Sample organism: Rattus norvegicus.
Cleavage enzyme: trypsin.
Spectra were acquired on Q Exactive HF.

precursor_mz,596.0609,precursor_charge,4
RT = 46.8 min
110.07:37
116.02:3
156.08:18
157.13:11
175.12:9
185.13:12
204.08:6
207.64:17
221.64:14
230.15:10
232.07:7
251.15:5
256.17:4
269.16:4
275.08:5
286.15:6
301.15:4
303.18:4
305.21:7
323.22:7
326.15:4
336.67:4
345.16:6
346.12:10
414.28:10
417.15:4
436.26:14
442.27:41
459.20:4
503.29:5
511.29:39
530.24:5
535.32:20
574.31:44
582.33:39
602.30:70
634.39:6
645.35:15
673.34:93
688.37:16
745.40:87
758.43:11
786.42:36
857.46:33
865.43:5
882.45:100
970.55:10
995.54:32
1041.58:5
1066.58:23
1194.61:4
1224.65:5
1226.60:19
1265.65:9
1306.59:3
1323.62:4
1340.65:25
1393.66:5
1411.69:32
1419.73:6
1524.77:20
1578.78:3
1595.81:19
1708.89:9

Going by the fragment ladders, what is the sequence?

The 4+ precursor at m/z 596.0609 corresponds to a neutral mass of 2380.214 Da.

y series, reading in from the C-terminus, initial value water plus a proton (19.018):
y1 175.12: +156.10 = R
y2 303.18: +128.06 = Q
y4 503.29: +200.11 = a gap that fits L/I + S, or T + V (order open)
y6 688.37: +185.08 = a gap that fits A + N, or G + Q (order open)
y7 745.40: +57.03 = G
y8 882.45: +137.05 = H
y9 995.54: +113.09 = L/I
y10 1066.58: +71.04 = A
y11 1226.60: +160.02 = C(+57.02)
y12 1340.65: +114.05 = N
y13 1411.69: +71.04 = A
y14 1524.77: +113.08 = L/I
y15 1595.81: +71.04 = A
y16 1708.89: +113.08 = L/I
Delta (MH+ - last y): 672.33 = a stretch of undetermined residues

b ions, from the N-terminus, starting at a proton (1.007):
b1 442.27: +441.26 = H with the terminal +304.21
b2 602.30: +160.03 = C(+57.02)
b3 673.34: +71.04 = A
b4 786.42: +113.08 = L/I
b5 857.46: +71.04 = A
b6 970.55: +113.09 = L/I
b7 1041.58: +71.03 = A

What the steps support is [TMTpro]-HC[Carbamidomethyl]ALALANC[Carbamidomethyl]ALHG<185.08><200.11>QR; they leave the rest open. I and L are not distinguished.

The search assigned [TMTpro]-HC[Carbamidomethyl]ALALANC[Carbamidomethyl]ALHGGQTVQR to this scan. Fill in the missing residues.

- GQ: calculated 185.080, observed 185.08
- TV: calculated 200.116, observed 200.11
Peptide mass: 2380.218 Da (calculated).

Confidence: very high, 99%
Fragment annotation: 110.07 [immonium H], 157.13 [int(AL-CO)], 175.12 [y1+], 185.13 [int(AL)], 204.08 [int(C[Carbamidomethyl]A-CO)], 221.64 [b1++], 232.07 [int(C[Carbamidomethyl]A)], 251.15 [int(LH)], 256.17 [int(ALA)], 275.08 [int(NC[Carbamidomethyl])], 286.15 [y2-NH3+], 303.18 [y2+], 305.21 [tag ion], 345.16 [int(C[Carbamidomethyl]AL)], 346.12 [int(ANC[Carbamidomethyl])], 414.28 [a1+], 417.15 [int(ANC[Carbamidomethyl]A)], 442.27 [b1+], 459.20 [int(LANC[Carbamidomethyl])], 503.29 [y4+], 574.31 [a2+], 602.30 [b2+], 645.35 [a3+], 673.34 [b3+], 688.37 [y6+], 745.40 [y7+], 758.43 [a4+], 786.42 [b4+], 857.46 [b5+], 865.43 [y8-NH3+], 882.45 [y8+], 970.55 [b6+], 995.54 [y9+], 1041.58 [b7+], 1066.58 [y10+], 1226.60 [y11+], 1323.62 [y12-NH3+], 1340.65 [y12+], 1411.69 [y13+], 1524.77 [y14+], 1578.78 [y15-NH3+], 1595.81 [y15+], 1708.89 [y16+]